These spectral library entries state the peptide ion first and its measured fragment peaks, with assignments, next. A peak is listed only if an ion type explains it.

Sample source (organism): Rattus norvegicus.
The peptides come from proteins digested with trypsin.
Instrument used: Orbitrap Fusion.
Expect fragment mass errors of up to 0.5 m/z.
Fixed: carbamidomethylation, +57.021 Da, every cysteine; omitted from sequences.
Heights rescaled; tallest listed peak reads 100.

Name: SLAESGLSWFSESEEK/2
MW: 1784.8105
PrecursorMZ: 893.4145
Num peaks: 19
129.13 23 y1-18
147.01 13 y1
159.02 20 Imm-W
173.11 100 a2
201.15 89 b2
258.13 14 y2-18
272.08 34 b3
276.07 13 y2
373.11 8 a4
387.12 8 y3-18
492.18 32 y4
527.21 12 b6-18
621.29 15 y5
708.25 22 y6
855.29 20 y7
1041.41 19 y8
1042.40 9 y8 13C
1128.43 33 y9
1298.56 10 y11
Match probability: 99%